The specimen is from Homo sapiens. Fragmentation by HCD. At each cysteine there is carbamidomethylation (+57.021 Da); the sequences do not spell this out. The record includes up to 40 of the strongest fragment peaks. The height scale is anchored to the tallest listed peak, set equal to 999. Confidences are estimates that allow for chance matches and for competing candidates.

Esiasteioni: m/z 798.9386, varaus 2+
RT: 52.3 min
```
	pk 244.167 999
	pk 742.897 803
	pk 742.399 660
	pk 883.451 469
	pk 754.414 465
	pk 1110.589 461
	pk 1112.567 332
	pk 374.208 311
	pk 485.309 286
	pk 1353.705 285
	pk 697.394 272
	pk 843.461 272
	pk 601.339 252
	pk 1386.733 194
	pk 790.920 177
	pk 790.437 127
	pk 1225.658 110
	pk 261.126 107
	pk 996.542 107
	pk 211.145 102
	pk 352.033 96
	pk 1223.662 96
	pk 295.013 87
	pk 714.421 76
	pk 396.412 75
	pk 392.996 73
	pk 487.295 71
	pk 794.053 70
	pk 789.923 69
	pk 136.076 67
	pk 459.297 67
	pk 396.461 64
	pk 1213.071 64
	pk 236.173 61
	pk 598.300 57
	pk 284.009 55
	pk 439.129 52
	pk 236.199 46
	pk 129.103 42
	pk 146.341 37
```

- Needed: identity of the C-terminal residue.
  Lysine [K].

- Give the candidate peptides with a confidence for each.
  IPYLNLEGPDLQPK
ID confidence: secure
Other possibilities: n/a

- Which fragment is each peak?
  244.17: y2, 485.31: y4, 697.39: y6, 754.41: y7, 883.45: y8, 996.54: y9, 1110.59: y10, 1223.66: y11, 1386.73: y12, 742.40: y13++, 211.15: b2, 374.21: b3, 487.30: b4, 601.34: b5, 714.42: b6, 843.46: b7, 1112.57: b10, 1225.66: b11, 1353.71: b12, 129.10: y1-H2O, 459.30: a4, 789.92: precursor-H2O++, 790.44: precursor-NH3++, 261.13: internal PY, 136.08: imm(Y), 742.90: y13++ M+1

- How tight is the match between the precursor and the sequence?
  Error +4.2 ppm vs. calculated m/z 798.9352.

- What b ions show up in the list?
  b2, b3, b4, b5, b6, b7, b10, b11 and b12.